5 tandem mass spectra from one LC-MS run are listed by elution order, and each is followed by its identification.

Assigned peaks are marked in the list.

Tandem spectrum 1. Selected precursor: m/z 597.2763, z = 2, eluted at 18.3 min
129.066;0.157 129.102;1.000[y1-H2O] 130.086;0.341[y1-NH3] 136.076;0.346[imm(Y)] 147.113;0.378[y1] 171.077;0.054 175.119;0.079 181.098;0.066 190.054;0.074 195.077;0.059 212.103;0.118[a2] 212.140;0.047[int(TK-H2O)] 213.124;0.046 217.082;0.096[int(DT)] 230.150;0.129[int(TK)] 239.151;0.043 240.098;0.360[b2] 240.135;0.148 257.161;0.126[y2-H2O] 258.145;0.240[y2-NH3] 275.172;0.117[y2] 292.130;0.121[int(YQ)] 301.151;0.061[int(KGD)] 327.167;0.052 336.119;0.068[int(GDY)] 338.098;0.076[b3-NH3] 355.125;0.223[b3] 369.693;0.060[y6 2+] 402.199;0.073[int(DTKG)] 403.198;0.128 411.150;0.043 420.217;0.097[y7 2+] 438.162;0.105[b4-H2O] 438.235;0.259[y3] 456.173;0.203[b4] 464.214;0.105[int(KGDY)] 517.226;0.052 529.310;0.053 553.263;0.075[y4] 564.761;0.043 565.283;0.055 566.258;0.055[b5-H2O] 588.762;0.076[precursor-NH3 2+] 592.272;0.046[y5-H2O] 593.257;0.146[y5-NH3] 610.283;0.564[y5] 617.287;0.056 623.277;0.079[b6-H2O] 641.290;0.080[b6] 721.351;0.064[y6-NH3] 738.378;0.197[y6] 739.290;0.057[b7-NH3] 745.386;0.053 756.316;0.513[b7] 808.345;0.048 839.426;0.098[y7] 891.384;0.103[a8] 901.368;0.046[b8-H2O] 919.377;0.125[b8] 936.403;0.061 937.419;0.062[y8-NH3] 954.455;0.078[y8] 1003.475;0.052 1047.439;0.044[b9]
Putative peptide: (pyro)-QQDTKGDYQK, probability 99%
Observed mass: 1192.538 Da

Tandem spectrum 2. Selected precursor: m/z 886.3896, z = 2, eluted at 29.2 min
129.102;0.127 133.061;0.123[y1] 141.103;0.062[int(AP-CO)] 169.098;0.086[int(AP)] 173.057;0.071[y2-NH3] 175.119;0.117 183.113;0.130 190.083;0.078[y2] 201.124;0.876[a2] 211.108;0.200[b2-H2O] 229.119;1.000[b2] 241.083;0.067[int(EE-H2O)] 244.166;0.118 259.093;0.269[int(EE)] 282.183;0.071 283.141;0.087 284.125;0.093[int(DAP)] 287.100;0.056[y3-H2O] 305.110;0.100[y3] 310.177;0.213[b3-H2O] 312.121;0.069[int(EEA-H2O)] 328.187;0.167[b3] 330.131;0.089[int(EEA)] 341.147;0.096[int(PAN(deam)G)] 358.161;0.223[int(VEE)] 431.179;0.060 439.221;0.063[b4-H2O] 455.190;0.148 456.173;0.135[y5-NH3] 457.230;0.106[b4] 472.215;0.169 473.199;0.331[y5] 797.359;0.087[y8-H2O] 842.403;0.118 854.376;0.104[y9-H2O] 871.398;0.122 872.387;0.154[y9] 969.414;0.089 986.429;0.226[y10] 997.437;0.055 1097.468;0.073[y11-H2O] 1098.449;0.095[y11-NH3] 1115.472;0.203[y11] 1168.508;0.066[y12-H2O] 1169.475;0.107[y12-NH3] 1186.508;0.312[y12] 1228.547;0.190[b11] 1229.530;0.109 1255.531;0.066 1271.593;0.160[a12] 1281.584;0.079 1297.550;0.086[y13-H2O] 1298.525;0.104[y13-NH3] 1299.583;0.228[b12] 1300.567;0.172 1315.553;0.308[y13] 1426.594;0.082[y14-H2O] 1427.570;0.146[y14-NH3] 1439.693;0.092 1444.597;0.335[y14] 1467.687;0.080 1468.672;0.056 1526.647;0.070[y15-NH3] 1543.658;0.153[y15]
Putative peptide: EVVEEAENGRDAPAN(deam)GN, probability 98%
Organism: Homo sapiens
Observed mass: 1770.765 Da

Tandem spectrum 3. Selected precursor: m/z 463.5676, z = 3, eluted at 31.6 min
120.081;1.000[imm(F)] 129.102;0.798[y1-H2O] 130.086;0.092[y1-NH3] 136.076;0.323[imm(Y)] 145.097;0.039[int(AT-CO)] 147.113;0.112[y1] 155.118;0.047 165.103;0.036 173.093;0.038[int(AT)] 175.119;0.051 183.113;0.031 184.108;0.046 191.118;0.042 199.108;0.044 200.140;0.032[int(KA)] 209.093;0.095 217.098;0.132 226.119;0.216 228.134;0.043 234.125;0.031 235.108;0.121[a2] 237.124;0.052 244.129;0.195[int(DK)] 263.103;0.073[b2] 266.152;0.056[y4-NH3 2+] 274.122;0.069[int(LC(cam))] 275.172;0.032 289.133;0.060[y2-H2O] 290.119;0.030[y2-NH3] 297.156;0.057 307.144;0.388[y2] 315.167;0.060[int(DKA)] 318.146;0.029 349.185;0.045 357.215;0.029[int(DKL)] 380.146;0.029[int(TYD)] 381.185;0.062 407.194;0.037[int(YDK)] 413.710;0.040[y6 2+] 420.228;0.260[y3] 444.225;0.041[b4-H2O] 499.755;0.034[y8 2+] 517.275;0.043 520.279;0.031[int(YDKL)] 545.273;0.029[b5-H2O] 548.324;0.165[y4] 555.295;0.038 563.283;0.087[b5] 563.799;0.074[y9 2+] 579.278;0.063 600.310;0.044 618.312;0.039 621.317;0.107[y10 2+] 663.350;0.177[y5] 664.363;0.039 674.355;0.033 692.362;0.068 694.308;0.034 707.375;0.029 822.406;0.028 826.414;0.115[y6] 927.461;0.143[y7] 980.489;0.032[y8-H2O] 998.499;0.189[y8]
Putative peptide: FDKATYDKLC(cam)K, probability 99%
Organism: Homo sapiens
Observed mass: 1387.681 Da

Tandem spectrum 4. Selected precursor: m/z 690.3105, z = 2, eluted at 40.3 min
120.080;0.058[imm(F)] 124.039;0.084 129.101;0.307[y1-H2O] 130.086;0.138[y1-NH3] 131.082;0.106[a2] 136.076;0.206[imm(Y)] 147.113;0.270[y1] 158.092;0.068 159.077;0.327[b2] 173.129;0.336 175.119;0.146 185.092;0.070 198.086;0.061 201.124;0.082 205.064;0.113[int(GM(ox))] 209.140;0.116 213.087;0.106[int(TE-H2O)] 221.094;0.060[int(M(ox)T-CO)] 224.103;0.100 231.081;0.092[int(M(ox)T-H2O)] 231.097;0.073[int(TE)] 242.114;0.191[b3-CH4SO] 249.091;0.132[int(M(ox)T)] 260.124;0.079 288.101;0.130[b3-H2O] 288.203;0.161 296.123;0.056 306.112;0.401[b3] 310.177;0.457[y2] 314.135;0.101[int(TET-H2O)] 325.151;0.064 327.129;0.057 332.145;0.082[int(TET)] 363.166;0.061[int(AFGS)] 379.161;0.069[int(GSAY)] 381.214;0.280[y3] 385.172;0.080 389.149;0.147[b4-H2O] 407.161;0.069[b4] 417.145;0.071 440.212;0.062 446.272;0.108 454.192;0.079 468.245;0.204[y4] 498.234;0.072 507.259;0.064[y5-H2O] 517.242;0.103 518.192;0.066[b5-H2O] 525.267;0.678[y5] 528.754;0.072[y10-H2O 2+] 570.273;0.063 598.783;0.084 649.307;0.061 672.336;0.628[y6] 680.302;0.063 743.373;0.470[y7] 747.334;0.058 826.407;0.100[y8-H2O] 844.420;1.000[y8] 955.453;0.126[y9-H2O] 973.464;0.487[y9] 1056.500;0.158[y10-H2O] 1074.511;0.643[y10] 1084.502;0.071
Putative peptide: TGM(ox)TETAFGSAYK, probability 99%
Organism: Homo sapiens
Observed mass: 1378.606 Da

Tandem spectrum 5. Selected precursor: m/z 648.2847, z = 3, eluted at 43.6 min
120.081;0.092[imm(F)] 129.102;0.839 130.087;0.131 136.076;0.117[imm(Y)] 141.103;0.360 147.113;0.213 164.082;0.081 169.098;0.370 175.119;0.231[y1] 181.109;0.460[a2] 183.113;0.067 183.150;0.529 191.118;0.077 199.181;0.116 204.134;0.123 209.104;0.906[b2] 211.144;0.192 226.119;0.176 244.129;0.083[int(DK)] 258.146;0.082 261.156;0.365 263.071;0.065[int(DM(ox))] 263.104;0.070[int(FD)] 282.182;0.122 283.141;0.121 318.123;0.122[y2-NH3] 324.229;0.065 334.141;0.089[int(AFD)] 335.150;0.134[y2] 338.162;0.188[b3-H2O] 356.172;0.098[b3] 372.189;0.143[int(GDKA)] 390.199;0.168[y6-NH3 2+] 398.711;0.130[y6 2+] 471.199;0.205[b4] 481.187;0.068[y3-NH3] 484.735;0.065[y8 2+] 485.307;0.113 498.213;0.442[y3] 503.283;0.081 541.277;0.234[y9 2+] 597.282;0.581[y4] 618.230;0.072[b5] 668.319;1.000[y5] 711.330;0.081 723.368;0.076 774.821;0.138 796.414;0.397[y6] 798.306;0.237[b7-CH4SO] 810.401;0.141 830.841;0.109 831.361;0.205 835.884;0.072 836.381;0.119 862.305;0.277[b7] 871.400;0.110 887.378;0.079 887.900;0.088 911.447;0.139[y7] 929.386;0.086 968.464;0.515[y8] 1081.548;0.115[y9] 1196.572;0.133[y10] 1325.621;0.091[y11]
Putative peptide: HAFDM(ox)EDLGDKAVYC(cam)R, probability 99%
Organism: Homo sapiens
Observed mass: 1941.832 Da

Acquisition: Sampled organism(s): Homo sapiens. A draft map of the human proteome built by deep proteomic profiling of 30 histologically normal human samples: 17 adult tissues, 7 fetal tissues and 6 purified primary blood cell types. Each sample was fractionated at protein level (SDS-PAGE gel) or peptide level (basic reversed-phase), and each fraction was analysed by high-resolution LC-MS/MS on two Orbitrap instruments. The spectra were recorded with HCD fragmentation.